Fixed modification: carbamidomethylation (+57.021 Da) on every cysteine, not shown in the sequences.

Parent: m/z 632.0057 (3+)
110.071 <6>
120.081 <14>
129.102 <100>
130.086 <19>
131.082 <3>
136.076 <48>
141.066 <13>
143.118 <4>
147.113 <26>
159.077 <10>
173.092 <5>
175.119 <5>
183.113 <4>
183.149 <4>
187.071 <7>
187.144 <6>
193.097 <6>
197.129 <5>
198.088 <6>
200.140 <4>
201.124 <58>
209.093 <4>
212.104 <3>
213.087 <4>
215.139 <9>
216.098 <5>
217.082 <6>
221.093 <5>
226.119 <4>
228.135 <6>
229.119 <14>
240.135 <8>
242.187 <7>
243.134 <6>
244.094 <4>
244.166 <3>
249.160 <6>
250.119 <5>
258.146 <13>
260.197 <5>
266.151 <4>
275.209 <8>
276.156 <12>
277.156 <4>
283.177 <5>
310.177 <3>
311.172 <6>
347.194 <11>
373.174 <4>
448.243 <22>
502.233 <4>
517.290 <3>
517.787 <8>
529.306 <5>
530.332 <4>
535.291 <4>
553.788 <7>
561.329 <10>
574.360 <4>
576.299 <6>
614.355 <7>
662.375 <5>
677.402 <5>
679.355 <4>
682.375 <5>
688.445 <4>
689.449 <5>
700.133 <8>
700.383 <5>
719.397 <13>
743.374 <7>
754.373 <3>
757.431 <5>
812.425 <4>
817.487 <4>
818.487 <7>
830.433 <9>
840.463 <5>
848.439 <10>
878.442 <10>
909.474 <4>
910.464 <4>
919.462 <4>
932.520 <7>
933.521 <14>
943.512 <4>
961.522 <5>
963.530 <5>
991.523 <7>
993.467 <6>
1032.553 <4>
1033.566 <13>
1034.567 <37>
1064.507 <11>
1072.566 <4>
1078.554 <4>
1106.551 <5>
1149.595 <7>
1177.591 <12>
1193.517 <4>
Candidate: no peptide assigned

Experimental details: The biological source of the sample is Borreliella burgdorferi.